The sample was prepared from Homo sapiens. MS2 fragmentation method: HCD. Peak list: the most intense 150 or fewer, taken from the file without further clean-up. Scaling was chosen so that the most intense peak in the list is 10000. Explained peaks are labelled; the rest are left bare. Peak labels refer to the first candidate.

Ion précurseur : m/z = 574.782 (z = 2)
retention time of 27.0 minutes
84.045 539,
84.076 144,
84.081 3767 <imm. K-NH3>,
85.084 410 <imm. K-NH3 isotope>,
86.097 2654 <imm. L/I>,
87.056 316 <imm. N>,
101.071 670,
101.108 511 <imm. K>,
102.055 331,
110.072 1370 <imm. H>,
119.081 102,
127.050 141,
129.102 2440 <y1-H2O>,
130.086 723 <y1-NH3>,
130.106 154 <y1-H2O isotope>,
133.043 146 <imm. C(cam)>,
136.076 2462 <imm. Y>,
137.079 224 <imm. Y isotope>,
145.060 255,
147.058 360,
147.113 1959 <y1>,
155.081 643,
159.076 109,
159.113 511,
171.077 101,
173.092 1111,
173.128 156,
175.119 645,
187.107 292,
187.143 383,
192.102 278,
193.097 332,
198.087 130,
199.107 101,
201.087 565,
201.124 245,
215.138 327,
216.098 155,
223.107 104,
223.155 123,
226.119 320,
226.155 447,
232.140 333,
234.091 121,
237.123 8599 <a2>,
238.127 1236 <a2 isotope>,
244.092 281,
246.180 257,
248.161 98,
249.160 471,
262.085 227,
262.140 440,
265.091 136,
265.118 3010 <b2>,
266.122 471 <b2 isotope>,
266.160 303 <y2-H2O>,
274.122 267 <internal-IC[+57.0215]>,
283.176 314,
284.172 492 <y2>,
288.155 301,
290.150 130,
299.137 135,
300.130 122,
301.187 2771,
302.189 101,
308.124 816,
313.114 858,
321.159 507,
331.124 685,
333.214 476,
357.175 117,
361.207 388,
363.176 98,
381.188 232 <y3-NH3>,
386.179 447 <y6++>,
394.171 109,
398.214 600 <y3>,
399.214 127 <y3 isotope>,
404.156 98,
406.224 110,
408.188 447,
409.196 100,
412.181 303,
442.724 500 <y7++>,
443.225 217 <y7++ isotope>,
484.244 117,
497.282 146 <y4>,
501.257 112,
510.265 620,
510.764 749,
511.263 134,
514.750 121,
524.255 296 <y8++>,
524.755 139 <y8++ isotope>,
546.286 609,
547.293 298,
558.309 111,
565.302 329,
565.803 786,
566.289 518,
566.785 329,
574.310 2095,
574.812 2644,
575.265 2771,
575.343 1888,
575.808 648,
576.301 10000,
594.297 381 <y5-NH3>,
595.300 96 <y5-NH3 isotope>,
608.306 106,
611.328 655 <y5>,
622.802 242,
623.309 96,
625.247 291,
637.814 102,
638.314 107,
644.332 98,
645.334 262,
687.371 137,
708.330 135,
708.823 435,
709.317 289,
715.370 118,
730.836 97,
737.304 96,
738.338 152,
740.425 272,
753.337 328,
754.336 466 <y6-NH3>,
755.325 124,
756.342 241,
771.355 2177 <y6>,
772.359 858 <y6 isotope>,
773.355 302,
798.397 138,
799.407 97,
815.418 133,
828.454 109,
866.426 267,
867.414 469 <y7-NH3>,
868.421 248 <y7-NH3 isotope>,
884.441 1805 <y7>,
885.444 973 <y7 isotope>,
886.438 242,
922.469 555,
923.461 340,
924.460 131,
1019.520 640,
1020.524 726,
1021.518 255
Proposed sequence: TYIC[+57.0215]NVNHK 99%
Bond coverage: 8 of 8
Measured neutral mass: 1147.549 Da
Residues whose order the peaks leave open: none